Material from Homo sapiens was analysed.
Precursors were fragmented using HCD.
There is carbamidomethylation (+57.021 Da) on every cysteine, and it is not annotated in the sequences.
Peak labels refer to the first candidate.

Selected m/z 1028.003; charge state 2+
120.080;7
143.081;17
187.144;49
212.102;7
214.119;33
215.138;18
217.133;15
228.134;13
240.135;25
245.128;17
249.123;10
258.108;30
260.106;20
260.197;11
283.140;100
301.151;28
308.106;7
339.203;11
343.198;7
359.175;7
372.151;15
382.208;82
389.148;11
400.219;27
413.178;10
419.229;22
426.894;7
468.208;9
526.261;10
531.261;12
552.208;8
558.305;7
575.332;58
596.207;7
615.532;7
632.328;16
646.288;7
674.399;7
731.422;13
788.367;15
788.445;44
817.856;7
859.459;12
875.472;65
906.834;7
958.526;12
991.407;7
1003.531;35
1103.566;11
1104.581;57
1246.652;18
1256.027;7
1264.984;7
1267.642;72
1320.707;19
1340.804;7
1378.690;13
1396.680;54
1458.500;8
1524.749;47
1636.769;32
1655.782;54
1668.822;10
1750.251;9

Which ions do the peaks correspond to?
y4 (419.229), y5 +R (575.332), y6 +V (674.399), y7 +G (731.422), y8 +G (788.445), y9 +S (875.472), y10 +Q (1003.531), y11 +T (1104.581), y12 +Y (1267.642), y13 +E (1396.680), y14 +Q (1524.749), y15 +M (1655.782), b1 +[Carbamyl]-V (143.081), b2 +A (214.119), b3 +S (301.151), b4 +V (400.219), b5 +M (531.261), b7 +QE (788.367), b15 (1636.769), y5-17 (558.305), b3-18 (283.140), b4-18 (382.208), internal-PF-28 (217.133), internal-PF (245.128), internal-QE (258.108), internal-MQ (260.106), internal-VMQ (359.175), internal-MQE (389.148), imm. F (120.080)

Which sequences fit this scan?
[Carbamyl]-VASVMQEYTQSGGVRPFGV 99%